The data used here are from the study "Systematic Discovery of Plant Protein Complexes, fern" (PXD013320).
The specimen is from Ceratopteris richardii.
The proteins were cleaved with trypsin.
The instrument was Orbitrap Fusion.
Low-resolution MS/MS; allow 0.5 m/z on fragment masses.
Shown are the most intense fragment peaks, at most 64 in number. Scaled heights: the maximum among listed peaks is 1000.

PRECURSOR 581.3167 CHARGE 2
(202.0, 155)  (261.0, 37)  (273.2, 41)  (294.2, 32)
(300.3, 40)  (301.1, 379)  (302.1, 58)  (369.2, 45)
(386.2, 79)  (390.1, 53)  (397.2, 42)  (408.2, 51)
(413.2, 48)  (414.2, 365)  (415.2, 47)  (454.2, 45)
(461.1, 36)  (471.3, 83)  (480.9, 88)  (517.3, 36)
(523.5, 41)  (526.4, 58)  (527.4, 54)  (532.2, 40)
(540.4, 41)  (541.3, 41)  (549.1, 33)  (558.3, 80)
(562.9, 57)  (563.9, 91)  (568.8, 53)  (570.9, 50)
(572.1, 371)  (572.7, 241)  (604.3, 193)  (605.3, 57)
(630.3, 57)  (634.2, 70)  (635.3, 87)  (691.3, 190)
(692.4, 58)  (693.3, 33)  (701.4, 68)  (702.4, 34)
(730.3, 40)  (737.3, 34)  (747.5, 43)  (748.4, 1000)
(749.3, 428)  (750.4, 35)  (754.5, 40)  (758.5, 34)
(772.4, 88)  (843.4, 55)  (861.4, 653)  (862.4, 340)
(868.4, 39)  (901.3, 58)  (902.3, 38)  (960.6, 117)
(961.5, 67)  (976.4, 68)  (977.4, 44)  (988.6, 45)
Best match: SNVLGSPVNFK
Probability correct: 0.99
PTMs: none; Monoisotopic mass: 1160.6190 Da; Mass error: -0.1 ppm; Intensity explained: 74%; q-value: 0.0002
Assignments:
748.4 y7
861.4 y8
749.3 y7 M+1
301.1 b3
572.1 precursor-18^2
414.2 b4
862.4 y8 M+1
604.3 y5
691.3 y6
202.0 b2
960.6 y9
480.9 y9^2
471.3 b5
558.3 b6
386.2 a4
961.5 y9 M+1
692.4 y6 M+1
605.3 y5 M+1
843.4 y8-18
390.1 y3-18
408.2 y3
415.2 b4 M+1
454.2 b5-17
397.2 b4-17
541.3 b6-17
273.2 a3
730.3 y7-18
754.5 b8
868.4 b9
737.3 b8-17
294.2 y2